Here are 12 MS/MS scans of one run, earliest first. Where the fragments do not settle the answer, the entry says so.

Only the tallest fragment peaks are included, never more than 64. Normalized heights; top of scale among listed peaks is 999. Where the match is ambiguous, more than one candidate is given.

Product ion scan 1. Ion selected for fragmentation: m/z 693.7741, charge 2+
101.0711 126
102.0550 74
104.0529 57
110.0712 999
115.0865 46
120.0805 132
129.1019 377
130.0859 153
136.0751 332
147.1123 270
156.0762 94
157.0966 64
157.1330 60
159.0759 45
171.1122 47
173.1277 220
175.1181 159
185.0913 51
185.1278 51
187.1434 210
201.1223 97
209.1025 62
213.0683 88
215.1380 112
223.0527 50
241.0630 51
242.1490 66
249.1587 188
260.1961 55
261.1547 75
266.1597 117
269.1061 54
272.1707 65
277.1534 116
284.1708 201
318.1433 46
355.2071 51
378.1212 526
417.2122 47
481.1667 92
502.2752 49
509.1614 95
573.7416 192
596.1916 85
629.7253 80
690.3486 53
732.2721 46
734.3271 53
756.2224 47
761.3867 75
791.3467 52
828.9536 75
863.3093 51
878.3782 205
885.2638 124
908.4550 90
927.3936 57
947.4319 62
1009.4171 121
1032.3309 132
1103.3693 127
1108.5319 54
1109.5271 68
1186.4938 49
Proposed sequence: C(pyrocam)PHMSC(cam)EFAHK 0.75
Ion assignments:
* 147.1123 = y1+
* 284.1708 = y2+
* 355.2071 = y3+
* 502.2752 = y4+
* 791.3467 = y6+
* 878.3782 = y7+
* 1009.4171 = y8+
* 573.7416 = y9++
* 241.0630 = b2+
* 378.1212 = b3+
* 509.1614 = b4+
* 596.1916 = b5+
* 756.2224 = b6+
* 885.2638 = b7+
* 1032.3309 = b8+
* 1103.3693 = b9+
* 129.1019 = y1-H2O+
* 130.0859 = y1-NH3+
* 266.1597 = y2-H2O+
* 223.0527 = b2-H2O+
* 213.0683 = a2+
* 481.1667 = a4+
* 209.1025 = int. AH
* 269.1061 = int. HM
* 102.0550 = immonium E
* 104.0529 = immonium M
* 110.0712 = immonium H
* 120.0805 = immonium F

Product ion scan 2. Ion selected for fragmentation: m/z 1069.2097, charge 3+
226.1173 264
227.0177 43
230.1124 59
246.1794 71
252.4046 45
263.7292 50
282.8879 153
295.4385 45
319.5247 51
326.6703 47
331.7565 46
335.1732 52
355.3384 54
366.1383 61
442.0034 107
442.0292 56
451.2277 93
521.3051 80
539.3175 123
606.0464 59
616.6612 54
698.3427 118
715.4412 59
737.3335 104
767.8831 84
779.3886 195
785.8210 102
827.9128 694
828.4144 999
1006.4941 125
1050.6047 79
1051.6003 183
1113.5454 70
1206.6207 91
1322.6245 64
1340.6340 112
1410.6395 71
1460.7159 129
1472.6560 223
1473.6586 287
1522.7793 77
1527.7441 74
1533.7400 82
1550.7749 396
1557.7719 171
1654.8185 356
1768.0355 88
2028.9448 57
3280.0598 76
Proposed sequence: KPADANTPSTQQTPLPPPSSQTQLTQEDVK with an M+1 precursor 0.60
Ion assignments:
* 246.1794 = y2+
* 1460.7159 = y13+
* 1557.7719 = y14+
* 779.3886 = y14++
* 1654.8185 = y15+
* 827.9128 = y15++
* 698.3427 = b7+
* 1340.6340 = b13+
* 1550.7749 = b15+
* 1322.6245 = b13-H2O+
* 1533.7400 = b15-NH3+
* 1522.7793 = a15+
* 828.4144 = y15++ isotope

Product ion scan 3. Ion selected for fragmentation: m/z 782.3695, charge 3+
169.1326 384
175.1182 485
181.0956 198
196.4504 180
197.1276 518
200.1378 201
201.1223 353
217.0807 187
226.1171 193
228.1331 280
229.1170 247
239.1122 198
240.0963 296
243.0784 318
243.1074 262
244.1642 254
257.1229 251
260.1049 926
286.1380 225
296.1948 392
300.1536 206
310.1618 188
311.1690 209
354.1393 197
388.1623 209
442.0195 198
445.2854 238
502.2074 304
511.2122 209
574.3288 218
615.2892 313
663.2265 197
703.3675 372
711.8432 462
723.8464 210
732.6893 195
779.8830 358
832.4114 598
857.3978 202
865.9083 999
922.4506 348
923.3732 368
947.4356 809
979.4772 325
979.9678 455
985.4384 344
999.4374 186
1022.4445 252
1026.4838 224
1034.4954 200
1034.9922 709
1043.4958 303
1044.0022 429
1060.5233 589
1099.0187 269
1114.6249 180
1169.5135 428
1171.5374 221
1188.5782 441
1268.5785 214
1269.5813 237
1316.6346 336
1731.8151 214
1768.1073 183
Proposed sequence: no peptide assigned

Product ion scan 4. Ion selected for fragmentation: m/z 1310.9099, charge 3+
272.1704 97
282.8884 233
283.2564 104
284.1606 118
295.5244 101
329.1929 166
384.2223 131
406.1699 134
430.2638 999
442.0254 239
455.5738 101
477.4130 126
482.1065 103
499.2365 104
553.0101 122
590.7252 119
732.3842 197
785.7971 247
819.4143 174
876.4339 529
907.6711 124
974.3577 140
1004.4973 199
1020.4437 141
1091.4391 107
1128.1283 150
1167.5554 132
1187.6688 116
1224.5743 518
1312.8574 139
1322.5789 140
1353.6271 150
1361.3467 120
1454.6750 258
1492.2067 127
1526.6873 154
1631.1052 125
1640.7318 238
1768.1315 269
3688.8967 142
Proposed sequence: LTNMFMGKPEDGSAGESYQNMDATEGYQGSSSQPVSK with an M+2 precursor 0.75 or LTN(deam)MFMGKPEDGSAGESYQNMDATEGYQGSSSQPVSK with an M+1 precursor 0.10
Protein's organism: Sparus aurata
Ion assignments (top candidate):
* 430.2638 = y4+
* 732.3842 = y7+
* 819.4143 = y8+
* 876.4339 = y9+
* 1004.4973 = y10+
* 1167.5554 = y11+
* 1224.5743 = y12+
* 1353.6271 = y13+
* 1454.6750 = y14+
* 1640.7318 = y16+
* 284.1606 = int. PVS
* 406.1699 = int. YQN

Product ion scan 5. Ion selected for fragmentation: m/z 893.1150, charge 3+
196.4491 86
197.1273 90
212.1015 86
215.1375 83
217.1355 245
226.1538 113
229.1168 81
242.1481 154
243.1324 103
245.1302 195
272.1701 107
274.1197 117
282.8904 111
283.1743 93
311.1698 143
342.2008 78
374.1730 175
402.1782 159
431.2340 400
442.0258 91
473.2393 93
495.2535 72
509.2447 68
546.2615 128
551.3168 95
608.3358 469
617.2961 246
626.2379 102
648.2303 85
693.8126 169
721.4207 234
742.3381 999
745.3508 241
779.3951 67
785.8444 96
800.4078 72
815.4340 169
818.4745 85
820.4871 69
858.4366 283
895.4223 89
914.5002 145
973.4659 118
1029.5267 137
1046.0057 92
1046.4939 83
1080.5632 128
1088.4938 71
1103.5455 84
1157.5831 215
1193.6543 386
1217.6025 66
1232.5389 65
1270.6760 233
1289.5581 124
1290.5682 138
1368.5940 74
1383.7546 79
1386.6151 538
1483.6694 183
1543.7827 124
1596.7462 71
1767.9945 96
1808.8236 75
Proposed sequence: MLEVLGPKPDLPPGGSDDLQADAANR with an M+1 precursor 0.99
Modifications: none | Monoisotopic mass: 2675.3225 Da | Protein's organism: Sparus aurata
Ion assignments:
* 431.2340 = y4+
* 546.2615 = y5+
* 617.2961 = y6+
* 745.3508 = y7+
* 858.4366 = y8+
* 973.4659 = y9+
* 1088.4938 = y10+
* 1232.5389 = y12+
* 1289.5581 = y13+
* 1386.6151 = y14+
* 693.8126 = y14++
* 1483.6694 = y15+
* 742.3381 = y15++
* 1596.7462 = y16+
* 1808.8236 = y18+
* 1046.0057 = y21++
* 245.1302 = b2+
* 374.1730 = b3+
* 473.2393 = b4+
* 1080.5632 = b10+
* 1193.6543 = b11+
* 1368.5940 = y14-H2O+
* 217.1355 = a2+
* 212.1015 = int. PGG
* 215.1375 = int. LE-CO
* 226.1538 = int. PK
* 229.1168 = int. EV
* 242.1481 = int. LQ
* 243.1324 = int. LE
* 283.1743 = int. GPK
* 342.2008 = int. LEV
* 551.3168 = int. PKPDL
* 1290.5682 = y13+ isotope

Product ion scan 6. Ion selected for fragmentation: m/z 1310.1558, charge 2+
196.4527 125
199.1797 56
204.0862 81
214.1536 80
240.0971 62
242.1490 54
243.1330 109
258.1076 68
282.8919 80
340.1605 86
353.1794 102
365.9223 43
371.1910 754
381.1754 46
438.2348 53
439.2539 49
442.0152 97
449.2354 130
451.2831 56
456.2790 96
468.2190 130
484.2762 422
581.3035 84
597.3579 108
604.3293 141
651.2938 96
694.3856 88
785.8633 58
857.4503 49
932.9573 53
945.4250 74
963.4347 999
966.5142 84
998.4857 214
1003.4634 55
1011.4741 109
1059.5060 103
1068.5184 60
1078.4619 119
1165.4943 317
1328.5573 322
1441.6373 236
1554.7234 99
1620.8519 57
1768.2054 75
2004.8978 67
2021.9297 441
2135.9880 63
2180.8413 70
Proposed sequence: LEQILPNQQLLYSDPSQSDSNTK with an M+1 precursor 0.99
Modifications: none | Monoisotopic mass: 2617.2871 Da | Protein's organism: Sparus aurata
Ion assignments:
* 449.2354 = y4+
* 651.2938 = y6+
* 963.4347 = y9+
* 1078.4619 = y10+
* 1165.4943 = y11+
* 1328.5573 = y12+
* 1441.6373 = y13+
* 1554.7234 = y14+
* 2021.9297 = y18+
* 1011.4741 = y18++
* 243.1330 = b2+
* 371.1910 = b3+
* 484.2762 = b4+
* 597.3579 = b5+
* 945.4250 = y9-H2O+
* 2004.8978 = y18-NH3+
* 1059.5060 = y19-NH3++
* 353.1794 = b3-H2O+
* 456.2790 = a4+
* 214.1536 = int. QI-CO
* 240.0971 = int. EQ-H2O
* 242.1490 = int. QI
* 258.1076 = int. EQ
* 340.1605 = int. PNQ
* 468.2190 = int. PNQQ
* 581.3035 = int. PNQQL
* 694.3856 = int. PNQQLL

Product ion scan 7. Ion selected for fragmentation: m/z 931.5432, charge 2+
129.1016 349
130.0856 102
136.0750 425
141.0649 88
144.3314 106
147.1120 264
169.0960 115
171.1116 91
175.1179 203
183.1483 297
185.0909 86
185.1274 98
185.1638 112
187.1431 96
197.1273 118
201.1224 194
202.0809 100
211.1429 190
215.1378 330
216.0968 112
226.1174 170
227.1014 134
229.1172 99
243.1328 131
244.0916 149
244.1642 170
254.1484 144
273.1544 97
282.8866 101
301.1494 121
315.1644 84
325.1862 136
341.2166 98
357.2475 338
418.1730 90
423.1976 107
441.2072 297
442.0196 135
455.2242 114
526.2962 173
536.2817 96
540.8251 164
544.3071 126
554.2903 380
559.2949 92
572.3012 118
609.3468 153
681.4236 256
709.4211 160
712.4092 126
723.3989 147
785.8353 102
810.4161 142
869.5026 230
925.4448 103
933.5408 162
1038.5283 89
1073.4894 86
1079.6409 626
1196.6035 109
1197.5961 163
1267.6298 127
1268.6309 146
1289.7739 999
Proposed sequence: GTISGGVPIPISTPQVPLK with an M+1 precursor 0.90
Modifications: none | Monoisotopic mass: 1860.0720 Da | Protein's organism: Sparus aurata
Ion assignments:
* 147.1120 = y1+
* 357.2475 = y3+
* 681.4236 = y6+
* 869.5026 = y8+
* 1079.6409 = y10+
* 1289.7739 = y12+
* 572.3012 = b7+
* 129.1016 = y1-H2O+
* 130.0856 = y1-NH3+
* 141.0649 = b2-H2O+
* 254.1484 = b3-H2O+
* 455.2242 = b6-H2O+
* 554.2903 = b7-H2O+
* 244.1642 = a3+
* 544.3071 = a7+
* 202.0809 = int. SGG
* 301.1494 = int. SGGV
* 315.1644 = int. ISGG
* 325.1862 = int. PQV

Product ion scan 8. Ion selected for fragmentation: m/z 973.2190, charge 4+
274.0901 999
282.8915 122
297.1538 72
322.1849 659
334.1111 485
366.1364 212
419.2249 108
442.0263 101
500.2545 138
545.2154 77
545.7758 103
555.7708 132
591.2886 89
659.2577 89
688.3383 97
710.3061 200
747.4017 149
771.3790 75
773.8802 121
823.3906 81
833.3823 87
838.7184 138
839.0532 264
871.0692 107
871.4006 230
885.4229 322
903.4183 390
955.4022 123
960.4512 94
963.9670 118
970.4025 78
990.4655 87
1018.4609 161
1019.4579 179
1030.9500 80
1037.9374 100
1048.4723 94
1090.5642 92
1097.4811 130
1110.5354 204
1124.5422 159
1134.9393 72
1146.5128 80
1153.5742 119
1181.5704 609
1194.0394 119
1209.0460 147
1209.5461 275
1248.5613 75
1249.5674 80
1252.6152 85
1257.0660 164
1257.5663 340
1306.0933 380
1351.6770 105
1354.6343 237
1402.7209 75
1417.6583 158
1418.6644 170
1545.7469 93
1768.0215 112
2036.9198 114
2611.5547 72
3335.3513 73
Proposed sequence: IIEFMHNPQAPPPPEQSWEDKPSSVSHLGSEDFR with an M+1 precursor 0.90
Modifications: none | Monoisotopic mass: 3887.8213 Da | Protein's organism: Sparus aurata
Ion assignments:
* 322.1849 = y2+
* 710.3061 = y6+
* 823.3906 = y7+
* 960.4512 = y8+
* 1417.6583 = y13+
* 1545.7469 = y14+
* 1209.0460 = y21++
* 1257.5663 = y22++
* 838.7184 = y22+++
* 1306.0933 = y23++
* 871.0692 = y23+++
* 1354.6343 = y24++
* 903.4183 = y24+++
* 771.3790 = b6+
* 885.4229 = b7+
* 1110.5354 = b9+
* 555.7708 = b9++
* 1181.5704 = b10+
* 591.2886 = b10++
* 688.3383 = b12++
* 1248.5613 = y22-H2O++
* 1153.5742 = a10+
* 297.1538 = int. PQA
* 545.2154 = int. EFMH
* 839.0532 = y22+++ isotope
* 871.4006 = y23+++ isotope
* 1209.5461 = y21++ isotope
* 1418.6644 = y13+ isotope

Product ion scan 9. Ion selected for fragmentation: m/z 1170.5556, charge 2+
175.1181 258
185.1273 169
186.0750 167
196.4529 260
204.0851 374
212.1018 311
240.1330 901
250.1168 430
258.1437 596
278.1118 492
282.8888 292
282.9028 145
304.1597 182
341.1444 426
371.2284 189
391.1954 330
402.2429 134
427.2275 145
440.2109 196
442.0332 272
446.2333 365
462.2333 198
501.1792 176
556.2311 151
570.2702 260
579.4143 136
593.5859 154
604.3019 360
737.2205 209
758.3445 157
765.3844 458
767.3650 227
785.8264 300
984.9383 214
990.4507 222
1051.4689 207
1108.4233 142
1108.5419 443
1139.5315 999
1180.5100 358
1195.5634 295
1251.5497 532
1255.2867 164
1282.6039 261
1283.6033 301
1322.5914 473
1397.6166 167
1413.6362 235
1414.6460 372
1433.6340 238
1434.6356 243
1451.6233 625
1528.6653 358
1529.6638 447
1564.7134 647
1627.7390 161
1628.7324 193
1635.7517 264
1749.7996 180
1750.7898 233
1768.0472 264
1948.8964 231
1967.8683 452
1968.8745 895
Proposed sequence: NYIAQNAIEAAENGDFSEVQR with an M+1 precursor 0.99
Modifications: none | Monoisotopic mass: 2338.0826 Da | Protein's organism: Sparus aurata
Ion assignments:
* 175.1181 = y1+
* 402.2429 = y3+
* 765.3844 = y6+
* 1051.4689 = y9+
* 1180.5100 = y10+
* 1251.5497 = y11+
* 1322.5914 = y12+
* 1451.6233 = y13+
* 1564.7134 = y14+
* 1635.7517 = y15+
* 1749.7996 = y16+
* 1948.8964 = y18+
* 278.1118 = b2+
* 391.1954 = b3+
* 462.2333 = b4+
* 1433.6340 = y13-H2O+
* 758.3445 = b7-NH3+
* 250.1168 = a2+
* 427.2275 = int. IAQN
* 1434.6356 = y13-H2O+ isotope
* 1750.7898 = y16+ isotope

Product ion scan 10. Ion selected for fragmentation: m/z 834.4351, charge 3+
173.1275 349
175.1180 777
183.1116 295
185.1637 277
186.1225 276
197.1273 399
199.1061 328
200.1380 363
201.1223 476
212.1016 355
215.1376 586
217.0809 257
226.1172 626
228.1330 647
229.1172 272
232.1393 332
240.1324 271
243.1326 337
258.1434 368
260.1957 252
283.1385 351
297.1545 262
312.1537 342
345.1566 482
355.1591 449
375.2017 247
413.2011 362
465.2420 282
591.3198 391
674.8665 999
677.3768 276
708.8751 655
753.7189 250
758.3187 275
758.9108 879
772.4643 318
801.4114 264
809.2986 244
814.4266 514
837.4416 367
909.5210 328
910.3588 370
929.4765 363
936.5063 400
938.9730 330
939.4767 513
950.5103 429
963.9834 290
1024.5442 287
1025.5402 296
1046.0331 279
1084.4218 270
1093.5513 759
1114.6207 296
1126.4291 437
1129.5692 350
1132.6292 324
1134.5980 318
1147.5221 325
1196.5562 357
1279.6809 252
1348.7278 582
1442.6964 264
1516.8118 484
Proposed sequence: TPVDTEDVQPAPNIDHLLSNIGR 0.90
Modifications: none | Monoisotopic mass: 2500.2558 Da | Protein's organism: Sparus aurata
Ion assignments:
* 175.1180 = y1+
* 232.1393 = y2+
* 772.4643 = y7+
* 909.5210 = y8+
* 1024.5442 = y9+
* 1348.7278 = y12+
* 674.8665 = y12++
* 1516.8118 = y14+
* 758.9108 = y14++
* 199.1061 = b2+
* 413.2011 = b4+
* 758.3187 = b7+
* 814.4266 = y15-NH3++
* 283.1385 = int. APN
* 297.1545 = int. QPA
* 312.1537 = int. PVD
* 1025.5402 = y9+ isotope

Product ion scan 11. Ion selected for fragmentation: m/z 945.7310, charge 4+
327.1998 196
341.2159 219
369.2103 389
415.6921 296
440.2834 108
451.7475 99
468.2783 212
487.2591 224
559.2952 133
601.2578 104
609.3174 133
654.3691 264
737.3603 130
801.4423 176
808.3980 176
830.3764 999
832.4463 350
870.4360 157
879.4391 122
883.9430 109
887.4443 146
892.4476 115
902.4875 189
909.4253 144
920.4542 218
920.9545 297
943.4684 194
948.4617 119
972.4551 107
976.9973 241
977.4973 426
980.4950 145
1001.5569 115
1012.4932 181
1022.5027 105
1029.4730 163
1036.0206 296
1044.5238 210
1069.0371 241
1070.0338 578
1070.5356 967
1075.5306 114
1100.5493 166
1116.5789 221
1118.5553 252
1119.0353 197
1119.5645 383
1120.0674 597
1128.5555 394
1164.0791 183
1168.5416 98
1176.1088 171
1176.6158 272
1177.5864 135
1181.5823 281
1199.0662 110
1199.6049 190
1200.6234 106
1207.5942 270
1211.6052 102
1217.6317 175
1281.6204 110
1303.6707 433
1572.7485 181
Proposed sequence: VMRPAVFTVDTFSAGQGQITVYLDHPDGTREELK with an M+2 precursor 0.90
Modifications: none | Monoisotopic mass: 3776.8832 Da | Protein's organism: Sparus aurata
Ion assignments:
* 832.4463 = y7+
* 1044.5238 = y9+
* 1181.5823 = y10+
* 1572.7485 = y13+
* 1036.0206 = y18++
* 1128.5555 = y20++
* 1164.0791 = y21++
* 1207.5942 = y22++
* 920.4542 = y33++++
* 654.3691 = b6+
* 801.4423 = b7+
* 902.4875 = b8+
* 451.7475 = b8++
* 1001.5569 = b9+
* 1116.5789 = b10+
* 1217.6317 = b11+
* 609.3174 = b11++
* 1119.5645 = y20-H2O++
* 1120.0674 = y20-H2O++ isotope

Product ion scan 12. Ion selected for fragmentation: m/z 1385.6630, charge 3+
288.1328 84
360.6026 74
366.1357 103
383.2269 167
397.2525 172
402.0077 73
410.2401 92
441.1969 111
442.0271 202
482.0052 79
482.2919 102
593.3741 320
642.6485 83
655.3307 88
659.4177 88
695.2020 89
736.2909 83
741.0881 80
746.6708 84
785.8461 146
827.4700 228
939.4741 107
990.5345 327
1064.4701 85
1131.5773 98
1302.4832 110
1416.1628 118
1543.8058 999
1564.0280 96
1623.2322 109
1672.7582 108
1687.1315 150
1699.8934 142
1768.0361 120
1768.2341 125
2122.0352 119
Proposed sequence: DIWTGTSEGDFVSMGVYSTGNSYGVPDDLIYSFPVHIK with an M+1 precursor 0.45 or DIWTGTSEGDFVSMGVYSTGN(deam)SYGVPDDLIYSFPVHIK 0.10
Ion assignments (top candidate):
* 397.2525 = y3+
* 593.3741 = y5+
* 827.4700 = y7+
* 990.5345 = y8+
* 1543.8058 = y13+
* 1699.8934 = y15+
* 288.1328 = int. WT
* 441.1969 = int. PDDL

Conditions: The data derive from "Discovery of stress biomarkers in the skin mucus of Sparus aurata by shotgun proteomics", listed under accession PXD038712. The specimen is from Sparus aurata. Experimental condition: material: skin mucus; treatment: hypoxia. The proteins had been digested by trypsin. The spectra were recorded on Q Exactive.